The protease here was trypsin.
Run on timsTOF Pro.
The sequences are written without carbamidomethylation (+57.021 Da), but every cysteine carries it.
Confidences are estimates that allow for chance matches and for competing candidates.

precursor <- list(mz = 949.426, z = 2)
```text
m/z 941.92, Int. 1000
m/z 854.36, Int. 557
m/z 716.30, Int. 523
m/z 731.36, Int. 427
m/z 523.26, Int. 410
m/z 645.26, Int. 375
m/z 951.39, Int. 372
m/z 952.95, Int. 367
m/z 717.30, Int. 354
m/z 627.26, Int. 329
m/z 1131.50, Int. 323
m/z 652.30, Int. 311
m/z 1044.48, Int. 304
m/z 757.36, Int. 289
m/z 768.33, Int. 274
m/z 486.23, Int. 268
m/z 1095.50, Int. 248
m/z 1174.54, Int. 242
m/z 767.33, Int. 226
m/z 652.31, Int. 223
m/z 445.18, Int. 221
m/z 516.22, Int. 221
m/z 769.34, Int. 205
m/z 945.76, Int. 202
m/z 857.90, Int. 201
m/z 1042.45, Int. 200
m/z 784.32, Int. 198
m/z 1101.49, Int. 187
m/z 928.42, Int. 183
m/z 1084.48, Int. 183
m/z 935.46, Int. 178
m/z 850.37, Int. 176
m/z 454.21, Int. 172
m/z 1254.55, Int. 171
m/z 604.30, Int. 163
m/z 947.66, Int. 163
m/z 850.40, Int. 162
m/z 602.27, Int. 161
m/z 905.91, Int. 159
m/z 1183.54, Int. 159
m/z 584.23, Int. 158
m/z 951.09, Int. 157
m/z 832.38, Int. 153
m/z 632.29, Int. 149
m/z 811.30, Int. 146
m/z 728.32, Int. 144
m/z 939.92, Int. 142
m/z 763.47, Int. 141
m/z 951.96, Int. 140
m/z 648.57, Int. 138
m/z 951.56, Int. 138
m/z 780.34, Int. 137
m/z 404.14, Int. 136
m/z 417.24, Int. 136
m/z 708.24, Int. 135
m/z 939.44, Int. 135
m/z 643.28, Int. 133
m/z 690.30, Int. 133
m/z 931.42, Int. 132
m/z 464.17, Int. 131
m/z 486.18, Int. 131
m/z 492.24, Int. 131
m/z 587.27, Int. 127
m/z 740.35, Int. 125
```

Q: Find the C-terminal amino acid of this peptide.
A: Lysine [K].

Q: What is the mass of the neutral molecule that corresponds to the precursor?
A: Neutral mass: 1896.837 Da; formula: (m/z − 1.00728) × 2.

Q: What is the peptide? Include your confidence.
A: SLEDAEASLQSDPTFCK
Confidence in the match: 90%
Also possible: none

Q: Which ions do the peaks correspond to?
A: 854.36: y7, 716.30: b7, 645.26: b6, 627.26: b6-H2O, 1131.50: b11, 1044.48: b10, 1095.50: y9, 767.33: y6, 652.31: y5, 445.18: b4, 516.22: b5, 454.21: y3, 905.91: y16++